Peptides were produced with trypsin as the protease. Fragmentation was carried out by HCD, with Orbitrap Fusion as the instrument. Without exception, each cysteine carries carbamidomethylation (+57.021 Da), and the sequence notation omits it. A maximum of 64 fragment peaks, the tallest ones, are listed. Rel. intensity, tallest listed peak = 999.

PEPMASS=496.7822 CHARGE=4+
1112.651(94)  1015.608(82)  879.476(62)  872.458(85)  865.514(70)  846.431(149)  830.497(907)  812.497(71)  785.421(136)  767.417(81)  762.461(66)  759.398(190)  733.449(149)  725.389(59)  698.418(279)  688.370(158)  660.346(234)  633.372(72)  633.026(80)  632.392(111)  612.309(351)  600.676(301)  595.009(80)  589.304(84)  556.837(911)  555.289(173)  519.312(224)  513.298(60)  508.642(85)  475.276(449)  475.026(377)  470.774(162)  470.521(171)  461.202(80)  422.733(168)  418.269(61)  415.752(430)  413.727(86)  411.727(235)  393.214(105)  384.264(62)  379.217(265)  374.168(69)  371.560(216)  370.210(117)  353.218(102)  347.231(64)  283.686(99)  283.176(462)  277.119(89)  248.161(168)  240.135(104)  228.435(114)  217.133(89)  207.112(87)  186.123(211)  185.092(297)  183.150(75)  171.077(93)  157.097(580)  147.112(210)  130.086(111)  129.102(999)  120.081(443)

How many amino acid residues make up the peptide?
19 amino acid residues.

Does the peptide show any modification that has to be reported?
No, none.

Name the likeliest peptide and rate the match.
1) SPFEKPSVPGKPTITAVTK, probability 99%

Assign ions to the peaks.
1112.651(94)[y11]  1015.608(82)[y10]  879.476(62)[?]  872.458(85)[b8]  865.514(70)[?]  846.431(149)[?]  830.497(907)[y8]  812.497(71)[y8-H2O]  785.421(136)[?]  767.417(81)[?]  762.461(66)[y15 2+]  759.398(190)[?]  733.449(149)[y7]  725.389(59)[?]  698.418(279)[y14 2+]  688.370(158)[?]  660.346(234)[?]  633.372(72)[?]  633.026(80)[y18 3+]  632.392(111)[y6]  612.309(351)[?]  600.676(301)[y17 3+]  595.009(80)[?]  589.304(84)[b5]  556.837(911)[y11 2+]  555.289(173)[?]  519.312(224)[y5]  513.298(60)[?]  508.642(85)[y15 3+]  475.276(449)[y18 4+ isotope]  475.026(377)[y18 4+]  470.774(162)[?]  470.521(171)[?]  461.202(80)[b4]  422.733(168)[?]  418.269(61)[y4]  415.752(430)[y8 2+]  413.727(86)[?]  411.727(235)[?]  393.214(105)[?]  384.264(62)[?]  379.217(265)[?]  374.168(69)[internal PFE]  371.560(216)[y11 3+]  370.210(117)[?]  353.218(102)[?]  347.231(64)[y3]  283.686(99)[?]  283.176(462)[internal PGK]  277.119(89)[internal FE]  248.161(168)[y2]  240.135(104)[?]  228.435(114)[?]  217.133(89)[?]  207.112(87)[?]  186.123(211)[internal GK]  185.092(297)[b2]  183.150(75)[?]  171.077(93)[?]  157.097(580)[a2]  147.112(210)[y1]  130.086(111)[y1-NH3]  129.102(999)[y1-H2O]  120.081(443)[immonium F]